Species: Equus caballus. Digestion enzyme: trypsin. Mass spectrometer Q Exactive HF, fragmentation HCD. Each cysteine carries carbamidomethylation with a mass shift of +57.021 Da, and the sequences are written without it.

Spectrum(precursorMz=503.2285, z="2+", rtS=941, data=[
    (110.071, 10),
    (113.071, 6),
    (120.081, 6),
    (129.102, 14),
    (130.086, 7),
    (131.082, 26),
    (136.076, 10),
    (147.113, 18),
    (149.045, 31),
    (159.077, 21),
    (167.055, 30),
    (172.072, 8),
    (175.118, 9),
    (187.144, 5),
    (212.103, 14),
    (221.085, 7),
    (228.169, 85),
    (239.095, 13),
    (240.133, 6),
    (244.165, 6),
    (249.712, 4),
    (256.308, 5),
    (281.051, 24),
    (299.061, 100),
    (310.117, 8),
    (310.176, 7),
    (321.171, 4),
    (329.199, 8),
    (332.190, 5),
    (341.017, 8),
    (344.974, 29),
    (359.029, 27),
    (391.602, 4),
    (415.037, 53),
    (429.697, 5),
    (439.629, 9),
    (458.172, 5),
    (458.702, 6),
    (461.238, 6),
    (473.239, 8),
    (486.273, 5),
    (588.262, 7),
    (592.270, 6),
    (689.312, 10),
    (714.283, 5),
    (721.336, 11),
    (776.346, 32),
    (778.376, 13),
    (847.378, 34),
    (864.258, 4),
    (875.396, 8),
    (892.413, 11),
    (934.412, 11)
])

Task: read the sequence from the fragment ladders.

Precursor (2+) at m/z 503.2285: neutral mass 1004.442 Da.

y series from the C-terminal end, starting value H2O + H+ (19.018):
y1 147.113: +128.095 = K
y2 310.176: +163.063 = Y
y3 473.239: +163.063 = Y
y4 588.262: +115.023 = D
y5 689.312: +101.050 = T
y6 776.346: +87.034 = S
y7 847.378: +71.032 = A
y8 934.412: +87.034 = S
What is left from the last y ion to MH+: 71.04 = A

We match the spectrum to ASASTDYYK, calculated mass 1004.445 Da.

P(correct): 99%
Assignments: [(129.10, "y1-H2O"), (130.09, "y1-NH3"), (131.08, "a2"), (136.08, "imm Y"), (147.11, "y1"), (159.08, "b2"), (212.10, "b3-H2O"), (310.18, "y2"), (458.70, "y8-H2O^2"), (473.24, "y3"), (588.26, "y4"), (689.31, "y5"), (776.35, "y6"), (847.38, "y7"), (934.41, "y8")]